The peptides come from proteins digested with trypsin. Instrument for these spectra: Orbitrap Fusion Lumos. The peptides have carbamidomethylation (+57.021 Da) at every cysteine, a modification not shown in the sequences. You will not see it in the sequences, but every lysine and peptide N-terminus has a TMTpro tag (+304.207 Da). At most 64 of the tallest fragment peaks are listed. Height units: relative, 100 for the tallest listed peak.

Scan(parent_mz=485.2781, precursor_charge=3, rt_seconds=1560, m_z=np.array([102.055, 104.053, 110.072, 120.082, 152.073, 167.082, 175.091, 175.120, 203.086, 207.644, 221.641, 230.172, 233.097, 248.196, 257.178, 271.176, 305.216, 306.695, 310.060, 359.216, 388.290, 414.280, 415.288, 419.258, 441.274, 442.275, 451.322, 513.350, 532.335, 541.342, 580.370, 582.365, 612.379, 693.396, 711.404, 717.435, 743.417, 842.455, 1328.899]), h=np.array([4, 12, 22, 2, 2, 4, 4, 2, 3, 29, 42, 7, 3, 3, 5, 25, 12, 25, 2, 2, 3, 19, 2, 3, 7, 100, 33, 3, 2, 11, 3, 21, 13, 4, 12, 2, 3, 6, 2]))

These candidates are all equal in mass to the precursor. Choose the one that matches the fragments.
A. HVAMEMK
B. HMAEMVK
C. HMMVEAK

Option A, HVAMEMK.

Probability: 99%
Matched peaks: E immonium at 102.055 | M immonium at 104.053 | H immonium at 110.072 | internal AM-28 at 175.091 | internal AM at 203.086 | b1(2+) at 221.641 | b2(2+) at 271.176 | whole tag at 305.216 | b3(2+) at 306.695 | a1 at 414.280 | b1 at 442.275 | y1 at 451.322 | a2 at 513.350 | b2 at 541.342 | y2 at 582.365 | b3 at 612.379 | y3-18 at 693.396 | y3 at 711.404 | b4 at 743.417 | y4 at 842.455